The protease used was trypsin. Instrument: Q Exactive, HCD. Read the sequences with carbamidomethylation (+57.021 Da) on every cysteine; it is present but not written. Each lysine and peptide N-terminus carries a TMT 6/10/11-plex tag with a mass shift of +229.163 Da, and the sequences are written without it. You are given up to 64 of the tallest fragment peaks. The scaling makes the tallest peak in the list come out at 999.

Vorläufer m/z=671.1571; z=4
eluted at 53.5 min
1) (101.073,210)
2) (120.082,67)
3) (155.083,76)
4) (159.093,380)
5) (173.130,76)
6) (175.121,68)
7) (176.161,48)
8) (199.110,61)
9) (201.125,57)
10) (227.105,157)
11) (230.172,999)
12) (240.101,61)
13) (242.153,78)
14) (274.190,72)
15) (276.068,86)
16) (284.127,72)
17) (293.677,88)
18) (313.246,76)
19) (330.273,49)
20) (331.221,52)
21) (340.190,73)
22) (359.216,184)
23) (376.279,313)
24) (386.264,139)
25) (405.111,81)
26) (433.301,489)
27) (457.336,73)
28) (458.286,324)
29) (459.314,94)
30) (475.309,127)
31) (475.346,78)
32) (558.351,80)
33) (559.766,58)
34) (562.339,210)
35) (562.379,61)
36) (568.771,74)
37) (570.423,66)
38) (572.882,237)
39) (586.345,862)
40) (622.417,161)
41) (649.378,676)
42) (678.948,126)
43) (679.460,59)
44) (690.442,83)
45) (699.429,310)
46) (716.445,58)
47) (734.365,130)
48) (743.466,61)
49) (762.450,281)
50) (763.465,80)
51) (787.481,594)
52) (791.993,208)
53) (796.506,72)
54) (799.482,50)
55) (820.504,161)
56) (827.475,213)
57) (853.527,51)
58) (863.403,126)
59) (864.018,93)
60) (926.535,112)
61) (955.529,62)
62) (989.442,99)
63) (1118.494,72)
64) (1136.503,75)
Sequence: EVQLQQSGPELVKPGASVK
Posterior probability: 99%
Other possibilities: none
Modified residues: only the fixed ones; Elemental formula: C111[13C]12H208N27[15N]3O35; Share of listed intensity explained: 57%; Residues whose order the peaks leave open: G15-A16
Peak labels: y1 at 376.279, y2 at 475.346, y3 at 562.379, y5 at 690.442, y6 at 787.481, y7^2+ at 572.882, y8^2+ at 622.417, y9^2+ at 678.948, y10^2+ at 743.466, y11^2+ at 791.993, y12^2+ at 820.504, y13^2+ at 864.018, b1 at 359.216, b2 at 458.286, b3 at 586.345, b4 at 699.429, b5 at 827.475, b6 at 955.529, y2-18 at 457.336, a1 at 331.221, a3 at 558.351, internal GP at 155.083, internal PE-28 at 199.110, internal PE at 227.105, internal QL at 242.153, internal GPE at 284.127, internal PEL at 340.190, internal LVK at 570.423, intact tag at 230.172